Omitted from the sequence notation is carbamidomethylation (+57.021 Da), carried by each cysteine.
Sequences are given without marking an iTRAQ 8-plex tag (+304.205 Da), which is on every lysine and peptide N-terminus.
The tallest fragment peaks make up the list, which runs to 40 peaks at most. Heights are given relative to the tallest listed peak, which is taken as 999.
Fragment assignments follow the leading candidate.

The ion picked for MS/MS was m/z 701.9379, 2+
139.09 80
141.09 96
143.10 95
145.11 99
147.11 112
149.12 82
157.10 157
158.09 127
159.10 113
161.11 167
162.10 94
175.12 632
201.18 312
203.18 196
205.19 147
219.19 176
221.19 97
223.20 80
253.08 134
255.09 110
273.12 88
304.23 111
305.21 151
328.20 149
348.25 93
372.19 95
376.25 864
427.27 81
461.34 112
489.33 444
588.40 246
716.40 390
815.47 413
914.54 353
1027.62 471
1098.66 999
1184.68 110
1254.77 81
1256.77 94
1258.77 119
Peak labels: 175.12 is y1, 716.40 is y8, 815.47 is y9, 914.54 is y10, 1027.62 is y11, 376.25 is b1, 489.33 is b2, 588.40 is b3, 158.09 is y1-NH3, 328.20 is y3-NH3, 427.27 is y4-NH3, 348.25 is a1, 461.34 is a2, 157.10 is int VG, 273.12 is int GSGA, 305.21 is cleaved tag
Proposed peptides:
- ALVVGSGAVGLR | 0.90
PTMs: only the fixed ones
Chemical formula: C55[13C]7H111N18[15N]O17
Calculated monoisotopic mass: 1401.8611 Da
Error: +0.1 ppm
Intensity explained: 56%
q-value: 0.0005
Protein match: FAD dependent oxidoreductase domain-containing protein (PHATRDRAFT_43271, B7FR71)
Residues: 5-16
Species: Phaeodactylum tricornutum
Neutral mass: 1401.861 Da

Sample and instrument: Sample: Phaeodactylum tricornutum. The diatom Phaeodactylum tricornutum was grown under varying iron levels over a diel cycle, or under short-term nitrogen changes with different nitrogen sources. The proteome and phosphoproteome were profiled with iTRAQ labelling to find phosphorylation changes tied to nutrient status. Sample details: material: cells. enzyme=trypsin. The mass spectrometer was LTQ Orbitrap Velos.